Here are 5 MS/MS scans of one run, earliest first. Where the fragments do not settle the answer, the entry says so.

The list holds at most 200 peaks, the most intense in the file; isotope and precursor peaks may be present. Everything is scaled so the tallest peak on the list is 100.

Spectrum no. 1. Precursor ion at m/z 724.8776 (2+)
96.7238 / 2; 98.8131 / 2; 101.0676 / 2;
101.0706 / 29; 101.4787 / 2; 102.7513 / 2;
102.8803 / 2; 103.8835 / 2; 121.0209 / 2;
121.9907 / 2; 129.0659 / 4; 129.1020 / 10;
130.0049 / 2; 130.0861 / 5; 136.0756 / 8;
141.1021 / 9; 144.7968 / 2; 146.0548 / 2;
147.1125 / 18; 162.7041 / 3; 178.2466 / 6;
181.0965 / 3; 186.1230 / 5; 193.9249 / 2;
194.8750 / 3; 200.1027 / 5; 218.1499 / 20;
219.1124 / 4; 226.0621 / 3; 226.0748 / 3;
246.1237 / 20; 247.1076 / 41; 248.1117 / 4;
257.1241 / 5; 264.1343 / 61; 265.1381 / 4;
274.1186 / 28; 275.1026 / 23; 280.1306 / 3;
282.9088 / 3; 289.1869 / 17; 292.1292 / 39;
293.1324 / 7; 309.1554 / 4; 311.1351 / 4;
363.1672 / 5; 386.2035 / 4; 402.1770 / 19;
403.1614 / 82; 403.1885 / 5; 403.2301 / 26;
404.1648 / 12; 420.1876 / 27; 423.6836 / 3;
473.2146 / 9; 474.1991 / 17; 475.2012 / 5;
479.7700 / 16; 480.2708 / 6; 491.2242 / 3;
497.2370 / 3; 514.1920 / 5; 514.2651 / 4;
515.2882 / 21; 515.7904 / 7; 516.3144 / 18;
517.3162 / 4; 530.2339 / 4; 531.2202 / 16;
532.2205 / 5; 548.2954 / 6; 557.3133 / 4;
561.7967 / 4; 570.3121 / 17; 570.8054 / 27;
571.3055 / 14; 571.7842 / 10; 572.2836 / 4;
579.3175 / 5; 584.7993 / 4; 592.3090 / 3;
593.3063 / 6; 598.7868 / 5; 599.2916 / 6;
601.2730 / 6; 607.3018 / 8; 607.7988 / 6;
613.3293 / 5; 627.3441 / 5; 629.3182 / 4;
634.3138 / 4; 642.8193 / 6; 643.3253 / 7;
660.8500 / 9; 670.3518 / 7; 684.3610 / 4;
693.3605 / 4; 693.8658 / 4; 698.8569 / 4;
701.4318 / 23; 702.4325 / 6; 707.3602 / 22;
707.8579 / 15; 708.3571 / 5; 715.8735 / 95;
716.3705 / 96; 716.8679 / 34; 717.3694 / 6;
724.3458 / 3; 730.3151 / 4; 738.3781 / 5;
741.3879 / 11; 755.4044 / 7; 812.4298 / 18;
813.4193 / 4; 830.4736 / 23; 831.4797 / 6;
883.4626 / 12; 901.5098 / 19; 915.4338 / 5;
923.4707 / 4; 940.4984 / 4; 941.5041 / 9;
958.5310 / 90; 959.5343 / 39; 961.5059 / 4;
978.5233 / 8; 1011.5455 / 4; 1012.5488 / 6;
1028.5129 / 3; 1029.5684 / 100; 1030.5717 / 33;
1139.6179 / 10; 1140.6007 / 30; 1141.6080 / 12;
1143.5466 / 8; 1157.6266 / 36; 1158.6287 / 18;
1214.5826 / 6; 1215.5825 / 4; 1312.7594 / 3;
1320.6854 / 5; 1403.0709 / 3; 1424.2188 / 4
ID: QYQAGAEK(cam)LNAAK - 90%
PTMs: carbamidomethylation on K8 | Bonds covered: 12 of 12 | Observed mass: 1447.741 Da | Order not shown by the fragments: none
Peak labels:
- 101.0706: a_1
- 129.0659: internal AG
- 129.1020: y_1-H2O
- 130.0861: y_1-NH3
- 136.0756: immonium Y
- 147.1125: y_1
- 200.1027: internal QA
- 218.1499: y_2
- 257.1241: internal QAG
- 264.1343: a_2
- 265.1381: a_2 13C
- 274.1186: b_2-H2O
- 275.1026: b_2-NH3
- 289.1869: y_3
- 292.1292: b_2
- 293.1324: b_2 13C
- 363.1672: internal YQA
- 386.2035: y_4-NH3
- 402.1770: b_3-H2O
- 403.1614: b_3-NH3
- 403.2301: y_4
- 404.1648: b_3-NH3 13C
- 420.1876: b_3
- 473.2146: b_4-H2O
- 474.1991: b_4-NH3
- 475.2012: b_4-NH3 13C
- 479.7700: y_9 2+
- 480.2708: y_9 2+ 13C
- 491.2242: b_4
- 515.2882: y_10 2+
- 515.7904: y_10 2+ 13C
- 516.3144: y_5
- 517.3162: y_5 13C
- 530.2339: b_5-H2O
- 531.2202: b_5-NH3
- 532.2205: b_5-NH3 13C
- 570.3121: y_11-H2O 2+
- 570.8054: y_11-NH3 2+
- 571.3055: y_11-NH3 2+ 13C
- 571.7842: b_10-H2O 2+
- 572.2836: b_10-H2O 2+ 13C
- 579.3175: y_11 2+
- 601.2730: b_6-H2O
- 607.3018: b_11-H2O 2+
- 607.7988: b_11-H2O 2+ 13C
- 642.8193: b_12-H2O 2+
- 643.3253: b_12-H2O 2+ 13C
- 660.8500: y_12 2+
- 701.4318: y_6
- 702.4325: y_6 13C
- 715.8735: p-H2O 2+
- 716.3705: p-NH3 2+
- 716.8679: p-NH3 2+ 13C
- 717.3694: p-NH3 2+ 13C2
- 730.3151: b_7-H2O
- 830.4736: y_7
- 831.4797: y_7 13C
- 901.5098: y_8
- 915.4338: b_8-H2O
- 941.5041: y_9-NH3
- 958.5310: y_9
- 959.5343: y_9 13C
- 1012.5488: y_10-NH3
- 1028.5129: b_9-H2O
- 1029.5684: y_10
- 1030.5717: y_10 13C
- 1139.6179: y_11-H2O
- 1140.6007: y_11-NH3
- 1141.6080: y_11-NH3 13C
- 1143.5466: b_10-NH3
- 1157.6266: y_11
- 1158.6287: y_11 13C
- 1214.5826: b_11-NH3
- 1215.5825: b_11-NH3 13C
- 1320.6854: y_12

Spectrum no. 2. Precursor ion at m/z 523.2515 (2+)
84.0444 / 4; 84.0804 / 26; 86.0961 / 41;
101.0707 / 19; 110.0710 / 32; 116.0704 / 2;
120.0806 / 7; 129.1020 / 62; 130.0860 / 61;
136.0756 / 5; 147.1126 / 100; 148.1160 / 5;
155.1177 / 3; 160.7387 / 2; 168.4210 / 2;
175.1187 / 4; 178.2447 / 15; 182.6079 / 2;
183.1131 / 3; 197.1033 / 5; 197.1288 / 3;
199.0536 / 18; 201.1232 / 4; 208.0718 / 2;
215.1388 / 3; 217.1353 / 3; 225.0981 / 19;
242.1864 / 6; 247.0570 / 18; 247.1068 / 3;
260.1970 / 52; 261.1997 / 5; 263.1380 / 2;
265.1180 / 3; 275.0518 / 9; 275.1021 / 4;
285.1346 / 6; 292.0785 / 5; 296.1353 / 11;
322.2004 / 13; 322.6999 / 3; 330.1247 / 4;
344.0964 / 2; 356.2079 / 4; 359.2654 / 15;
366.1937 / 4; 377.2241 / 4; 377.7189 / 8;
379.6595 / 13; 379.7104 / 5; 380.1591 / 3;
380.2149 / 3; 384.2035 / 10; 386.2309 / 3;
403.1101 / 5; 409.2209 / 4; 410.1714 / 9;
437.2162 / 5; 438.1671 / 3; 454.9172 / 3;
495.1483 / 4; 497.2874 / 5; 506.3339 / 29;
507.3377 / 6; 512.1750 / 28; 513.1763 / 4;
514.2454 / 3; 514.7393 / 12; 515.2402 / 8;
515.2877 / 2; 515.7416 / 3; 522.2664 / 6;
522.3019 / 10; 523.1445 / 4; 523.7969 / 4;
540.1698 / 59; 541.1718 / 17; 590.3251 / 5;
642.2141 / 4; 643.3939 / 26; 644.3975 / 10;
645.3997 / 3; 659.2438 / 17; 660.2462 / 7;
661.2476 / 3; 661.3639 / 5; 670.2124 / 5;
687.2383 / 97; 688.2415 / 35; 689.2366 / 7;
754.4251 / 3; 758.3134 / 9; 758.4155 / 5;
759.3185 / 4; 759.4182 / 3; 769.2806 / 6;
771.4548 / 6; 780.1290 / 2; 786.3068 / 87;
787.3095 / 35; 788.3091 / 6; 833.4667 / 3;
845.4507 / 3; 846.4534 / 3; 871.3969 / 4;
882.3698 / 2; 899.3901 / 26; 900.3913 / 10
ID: C(pyrocam)MQHFVLK - 75%
Observed mass: 1044.488 Da
Peak labels:
- 84.0444: immonium Q-NH3
- 84.0804: immonium K-NH3
- 86.0961: immonium L/I
- 101.0707: immonium Q
- 110.0710: immonium H
- 120.0806: immonium F
- 129.1020: y_1-H2O
- 130.0860: y_1-NH3
- 147.1126: y_1
- 148.1160: y_1 13C
- 242.1864: y_2-H2O
- 247.0570: a_2
- 260.1970: y_2
- 261.1997: y_2 13C
- 275.0518: b_2
- 285.1346: internal HF
- 322.2004: y_5 2+
- 322.6999: y_5 2+ 13C
- 359.2654: y_3
- 377.7189: y_6-NH3 2+
- 384.2035: internal HFV
- 386.2309: y_6 2+
- 403.1101: b_3
- 497.2874: internal HFVL
- 506.3339: y_4
- 507.3377: y_4 13C
- 512.1750: a_4
- 513.1763: a_4 13C
- 514.2454: p-H2O 2+
- 514.7393: p-NH3 2+
- 515.2402: p-NH3 2+ 13C
- 515.7416: p-NH3 2+ 13C2
- 540.1698: b_4
- 541.1718: b_4 13C
- 643.3939: y_5
- 644.3975: y_5 13C
- 645.3997: y_5 13C2
- 659.2438: a_5
- 660.2462: a_5 13C
- 661.2476: a_5 13C2
- 670.2124: b_5-NH3
- 687.2383: b_5
- 688.2415: b_5 13C
- 754.4251: y_6-NH3
- 758.3134: a_6
- 759.3185: a_6 13C
- 769.2806: b_6-NH3
- 771.4548: y_6
- 786.3068: b_6
- 787.3095: b_6 13C
- 788.3091: b_6 13C2
- 871.3969: a_7
- 882.3698: b_7-NH3
- 899.3901: b_7
- 900.3913: b_7 13C

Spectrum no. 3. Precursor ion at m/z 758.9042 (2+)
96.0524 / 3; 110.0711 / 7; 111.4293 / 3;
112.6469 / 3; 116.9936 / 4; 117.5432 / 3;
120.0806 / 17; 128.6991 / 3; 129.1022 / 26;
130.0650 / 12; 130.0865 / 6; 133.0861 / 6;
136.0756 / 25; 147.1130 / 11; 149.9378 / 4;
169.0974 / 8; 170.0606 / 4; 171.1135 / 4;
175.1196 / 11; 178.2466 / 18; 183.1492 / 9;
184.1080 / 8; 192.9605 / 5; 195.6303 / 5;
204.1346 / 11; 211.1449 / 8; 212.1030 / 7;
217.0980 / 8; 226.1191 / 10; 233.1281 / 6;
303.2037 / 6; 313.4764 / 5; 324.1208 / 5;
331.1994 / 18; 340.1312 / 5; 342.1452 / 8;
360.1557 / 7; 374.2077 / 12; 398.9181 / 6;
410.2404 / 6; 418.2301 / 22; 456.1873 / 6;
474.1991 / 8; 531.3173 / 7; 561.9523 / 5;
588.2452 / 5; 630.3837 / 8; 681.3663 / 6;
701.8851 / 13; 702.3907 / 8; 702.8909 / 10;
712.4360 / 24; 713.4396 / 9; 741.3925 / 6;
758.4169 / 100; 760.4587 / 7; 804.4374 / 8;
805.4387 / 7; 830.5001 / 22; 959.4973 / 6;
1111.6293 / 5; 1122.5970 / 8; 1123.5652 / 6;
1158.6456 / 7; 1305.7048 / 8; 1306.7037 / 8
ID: NPFDNVSIVLSPSK - 99%
PTMs: none | Bonds covered: 11 of 13 | Observed mass: 1515.794 Da | Order not shown by the fragments: S7-I8, P12-S13
Peak labels:
- 120.0806: immonium F
- 129.1022: y_1-H2O
- 130.0865: y_1-NH3
- 147.1130: y_1
- 184.1080: a_2
- 212.1030: b_2
- 331.1994: y_3
- 342.1452: b_3-NH3
- 360.1557: internal PFD
- 418.2301: y_4
- 456.1873: b_4-H2O
- 474.1991: b_4
- 531.3173: y_5
- 588.2452: b_5
- 630.3837: y_6
- 701.8851: y_13 2+
- 702.3907: y_13 2+ 13C
- 702.8909: y_13 2+ 13C2
- 830.5001: y_8
- 1158.6456: y_11
- 1305.7048: y_12
- 1306.7037: y_12 13C

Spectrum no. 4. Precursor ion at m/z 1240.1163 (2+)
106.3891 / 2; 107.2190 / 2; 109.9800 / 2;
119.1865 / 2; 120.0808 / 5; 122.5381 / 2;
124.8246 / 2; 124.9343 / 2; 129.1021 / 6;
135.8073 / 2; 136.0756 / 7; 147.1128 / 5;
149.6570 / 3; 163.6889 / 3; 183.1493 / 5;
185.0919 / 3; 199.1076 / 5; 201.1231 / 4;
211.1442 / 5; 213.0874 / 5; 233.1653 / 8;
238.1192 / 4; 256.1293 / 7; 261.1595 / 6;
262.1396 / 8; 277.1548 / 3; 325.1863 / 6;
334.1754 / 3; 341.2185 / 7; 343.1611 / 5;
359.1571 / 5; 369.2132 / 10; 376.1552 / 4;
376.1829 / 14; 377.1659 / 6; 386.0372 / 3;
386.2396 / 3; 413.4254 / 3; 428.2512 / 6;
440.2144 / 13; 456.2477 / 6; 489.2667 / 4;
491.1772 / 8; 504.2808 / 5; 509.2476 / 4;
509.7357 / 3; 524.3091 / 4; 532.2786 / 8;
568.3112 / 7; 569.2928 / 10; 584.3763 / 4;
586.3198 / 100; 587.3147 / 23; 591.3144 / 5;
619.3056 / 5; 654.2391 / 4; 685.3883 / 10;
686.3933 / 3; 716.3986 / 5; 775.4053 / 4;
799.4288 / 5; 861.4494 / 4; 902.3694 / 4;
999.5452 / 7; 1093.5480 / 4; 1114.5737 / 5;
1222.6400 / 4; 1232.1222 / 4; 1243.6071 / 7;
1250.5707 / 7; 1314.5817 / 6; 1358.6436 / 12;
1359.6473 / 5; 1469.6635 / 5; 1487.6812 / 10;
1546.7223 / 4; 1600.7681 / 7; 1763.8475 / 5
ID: FLSPTGLYLEN(deam)EDSLNVPLNDK - 99%
PTMs: deamidation on N11 | Bonds covered: 15 of 21 | Observed mass: 2478.218 Da | Order not shown by the fragments: F1-L2, S3-L7, S14-L15
Peak labels:
- 120.0808: immonium F
- 129.1021: y_1-H2O
- 136.0756: immonium Y
- 147.1128: y_1
- 183.1493: internal PL-CO
- 185.0919: internal SP
- 199.1076: internal PT
- 201.1231: internal LS
- 211.1442: internal PL
- 233.1653: a_2
- 238.1192: internal PTG-H2O
- 256.1293: internal PTG
- 261.1595: b_2
- 262.1396: y_2
- 277.1548: internal LY
- 325.1863: internal PLN
- 334.1754: internal GLY
- 343.1611: internal LND
- 359.1571: y_3-NH3
- 369.2132: internal PTGL
- 376.1829: y_3
- 440.2144: internal PLND
- 489.2667: y_4
- 532.2786: internal PTGLY
- 568.3112: y_5-H2O
- 569.2928: y_5-NH3
- 586.3198: y_5
- 685.3883: y_6
- 686.3933: y_6 13C
- 716.3986: b_7
- 799.4288: y_7
- 861.4494: b_8-H2O
- 999.5452: y_9
- 1114.5737: y_10
- 1243.6071: y_11
- 1358.6436: y_12
- 1359.6473: y_12 13C
- 1469.6635: y_13-H2O
- 1487.6812: y_13
- 1600.7681: y_14
- 1763.8475: y_15

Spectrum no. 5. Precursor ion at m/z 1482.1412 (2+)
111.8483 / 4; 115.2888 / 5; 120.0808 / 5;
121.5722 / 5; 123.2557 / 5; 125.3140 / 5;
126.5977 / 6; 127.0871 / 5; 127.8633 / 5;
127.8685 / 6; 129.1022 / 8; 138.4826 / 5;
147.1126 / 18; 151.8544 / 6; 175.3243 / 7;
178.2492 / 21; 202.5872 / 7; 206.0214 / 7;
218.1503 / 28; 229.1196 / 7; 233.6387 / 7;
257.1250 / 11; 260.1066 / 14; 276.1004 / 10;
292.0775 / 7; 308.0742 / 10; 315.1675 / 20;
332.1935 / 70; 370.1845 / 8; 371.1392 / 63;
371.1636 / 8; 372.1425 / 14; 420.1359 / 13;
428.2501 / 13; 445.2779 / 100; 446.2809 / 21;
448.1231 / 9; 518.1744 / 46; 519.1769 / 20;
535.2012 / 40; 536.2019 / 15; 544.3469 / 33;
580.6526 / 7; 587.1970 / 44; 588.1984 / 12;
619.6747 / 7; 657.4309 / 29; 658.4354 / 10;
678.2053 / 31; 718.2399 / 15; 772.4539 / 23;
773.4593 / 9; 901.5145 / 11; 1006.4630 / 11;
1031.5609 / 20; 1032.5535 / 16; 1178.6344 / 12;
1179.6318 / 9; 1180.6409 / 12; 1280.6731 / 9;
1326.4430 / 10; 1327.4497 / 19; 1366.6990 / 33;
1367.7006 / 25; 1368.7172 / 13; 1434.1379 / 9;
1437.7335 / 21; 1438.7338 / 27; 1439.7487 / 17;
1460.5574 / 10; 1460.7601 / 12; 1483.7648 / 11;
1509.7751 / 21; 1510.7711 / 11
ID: QMQM(ox)C(cam)MQQNMQAASTFMQDLVLNAK - 75% / QM(ox)QMC(cam)MQQNMQAASTFMQDLVLNAK - 15%
Observed mass: 2962.268 Da
Peak labels under the best match:
- 120.0808: immonium F
- 129.1022: y_1-H2O
- 147.1126: y_1
- 218.1503: y_2
- 229.1196: internal DL
- 257.1250: internal QQ
- 260.1066: b_2
- 276.1004: internal QM(ox)
- 292.0775: internal C(cam)M
- 308.0742: internal M(ox)C(cam)
- 315.1675: y_3-NH3
- 332.1935: y_3
- 371.1392: b_3-NH3
- 372.1425: b_3-NH3 13C
- 420.1359: internal C(cam)MQ
- 428.2501: y_4-NH3
- 445.2779: y_4
- 446.2809: y_4 13C
- 518.1744: b_4-NH3
- 519.1769: b_4-NH3 13C
- 535.2012: b_4
- 536.2019: b_4 13C
- 544.3469: y_5
- 657.4309: y_6
- 658.4354: y_6 13C
- 678.2053: b_5-NH3
- 772.4539: y_7
- 773.4593: y_7 13C
- 1031.5609: y_9
- 1178.6344: y_10
- 1179.6318: y_10 13C
- 1180.6409: y_10 13C2
- 1366.6990: y_12
- 1367.7006: y_12 13C
- 1437.7335: y_13
- 1438.7338: y_13 13C
- 1439.7487: y_13 13C2

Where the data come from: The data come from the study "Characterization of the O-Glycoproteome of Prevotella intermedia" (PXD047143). The material is from Prevotella intermedia ATCC 25611 = DSM 20706. Digestion enzyme: trypsin. Instrument | Orbitrap Fusion Lumos.